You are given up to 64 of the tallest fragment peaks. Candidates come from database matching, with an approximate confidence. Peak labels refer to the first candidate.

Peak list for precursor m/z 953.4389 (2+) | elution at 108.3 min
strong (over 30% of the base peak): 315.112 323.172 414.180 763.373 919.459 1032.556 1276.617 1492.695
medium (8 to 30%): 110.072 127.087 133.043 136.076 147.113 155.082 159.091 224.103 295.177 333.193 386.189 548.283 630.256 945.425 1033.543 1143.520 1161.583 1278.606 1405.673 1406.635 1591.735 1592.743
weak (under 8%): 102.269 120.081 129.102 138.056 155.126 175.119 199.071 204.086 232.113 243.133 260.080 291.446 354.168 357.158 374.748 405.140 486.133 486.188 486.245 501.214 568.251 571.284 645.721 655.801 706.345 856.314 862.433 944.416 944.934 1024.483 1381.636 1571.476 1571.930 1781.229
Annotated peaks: 147.113 = y1 +K, 333.193 = y2 +W, 548.283 = y4 +SQ, 706.345 = y6 +GT, 763.373 = y7 +G, 862.433 = y8 +V, 919.459 = y9 +G, 1032.556 = y10 +L, 1161.583 = y11 +E, 1276.617 = y12 +N(+0.98), 1405.673 = y13 +E, 1492.695 = y14 +S, 155.082 = b2 +GP, 315.112 = b3 +C(+57.02), 414.180 = b4 +V, 501.214 = b5 +S, 630.256 = b6 +E, 129.102 = y1-H2O, 856.314 = b8-H2O, 127.087 = a2, 243.133 = internal-EL, 357.158 = internal-PC(+57.02)V, 133.043 = immonium C(cam), 159.091 = immonium W
Candidates:
* GPC(+57.02)VSEN(+0.98)ELGVGGTSQWK [99%]
Modifications: carbamidomethylation on C3 and deamidation on N7; Formula: C80H124N22O30S; Theoretical neutral mass: 1904.8574 Da; Cleavages seen: 14 of 17; From protein: Protein transport protein Sec23B (SEC23B, Q15437)

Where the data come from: Organism: Homo sapiens. Conditions of this sample: material: prostate tissue (FFPE radical prostatectomy); extract: whole cell protein extract, SAX fractionated; method: Super-SILAC spike-in reference, Q Exactive. Protein cleavage by trypsin. Tandem mass spectra were obtained by HCD.